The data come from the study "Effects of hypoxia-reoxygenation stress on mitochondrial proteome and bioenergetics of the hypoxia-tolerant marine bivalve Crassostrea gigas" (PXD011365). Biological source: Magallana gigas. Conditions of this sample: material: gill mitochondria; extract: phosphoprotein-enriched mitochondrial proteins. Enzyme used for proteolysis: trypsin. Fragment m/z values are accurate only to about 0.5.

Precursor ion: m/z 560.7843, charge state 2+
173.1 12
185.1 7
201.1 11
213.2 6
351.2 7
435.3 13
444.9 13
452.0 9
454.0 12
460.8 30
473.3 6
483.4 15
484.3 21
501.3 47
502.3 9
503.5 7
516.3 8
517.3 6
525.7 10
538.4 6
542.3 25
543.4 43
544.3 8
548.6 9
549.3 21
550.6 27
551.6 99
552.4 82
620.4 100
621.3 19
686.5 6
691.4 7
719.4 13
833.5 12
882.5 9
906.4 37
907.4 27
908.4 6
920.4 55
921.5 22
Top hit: SLSNVANSSNK
Confidence in the match: secure
PTMs: none
Precursor error: +1.8 ppm
Bonds covered: 6 of 10
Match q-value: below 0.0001
Order not fixed by the main ion series: S1-L2, S8-K11
Peak annotations: 173.1 a2 | 201.1 b2 | 351.2 y7-18^2+ | 435.3 y4 | 452.0 y9-18^2+ | 460.8 y9^2+ | 473.3 a5 | 483.4 b5-18 | 484.3 b5-17 | 501.3 b5 | 502.3 b5 iso1 | 549.3 y5 | 551.6 parent-18^2+ | 620.4 y6 | 621.3 y6 iso1 | 686.5 b7 | 719.4 y7 | 833.5 y8 | 920.4 y9 | 921.5 y9 iso1